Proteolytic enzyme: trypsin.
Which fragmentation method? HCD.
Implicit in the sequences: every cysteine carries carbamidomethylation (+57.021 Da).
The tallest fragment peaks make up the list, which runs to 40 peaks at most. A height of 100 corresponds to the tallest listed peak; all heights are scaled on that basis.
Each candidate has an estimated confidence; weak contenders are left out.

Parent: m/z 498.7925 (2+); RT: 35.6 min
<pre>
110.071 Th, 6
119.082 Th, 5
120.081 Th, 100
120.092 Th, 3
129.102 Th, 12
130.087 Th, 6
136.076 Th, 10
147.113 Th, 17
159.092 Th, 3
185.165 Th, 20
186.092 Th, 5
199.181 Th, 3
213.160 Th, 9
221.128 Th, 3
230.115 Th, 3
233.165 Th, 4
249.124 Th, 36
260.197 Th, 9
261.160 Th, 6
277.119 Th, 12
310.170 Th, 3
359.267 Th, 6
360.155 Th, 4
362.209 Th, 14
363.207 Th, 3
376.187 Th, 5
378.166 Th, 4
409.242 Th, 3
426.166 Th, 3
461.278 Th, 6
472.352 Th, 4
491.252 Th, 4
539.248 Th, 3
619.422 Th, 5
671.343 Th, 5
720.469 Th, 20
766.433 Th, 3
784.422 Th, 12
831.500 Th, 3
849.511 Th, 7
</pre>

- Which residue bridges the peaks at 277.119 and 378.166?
  Gap: 101.047 | Match: threonine (T) | Residue mass: 101.048

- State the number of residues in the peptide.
  8 residues in total.

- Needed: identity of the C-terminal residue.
  K (lysine).

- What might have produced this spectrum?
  {"FETFLVIK": "secure"}

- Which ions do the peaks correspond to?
  Imm-F (120.08); y1-18 (129.10); y1-17 (130.09); y1 (147.11); LV-28 internal (185.17); LV internal (213.16); FL-28 internal (233.17); a2 (249.12); y2 (260.20); FL internal (261.16); b2 (277.12); y3 (359.27); b3-18 (360.16); TFL internal (362.21); b3 (378.17); TFLV internal (461.28); y4 (472.35); ETFL internal (491.25); y5 (619.42); y6 (720.47); y7-18 (831.50); y7 (849.51)

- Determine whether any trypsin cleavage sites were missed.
  Zero.

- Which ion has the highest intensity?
  Assignment for m/z 120.081: Imm-F, i.e. the immonium ion of phenylalanine.

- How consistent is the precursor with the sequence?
  The calculated m/z comes out at 498.7919, for an error of +1.3 ppm.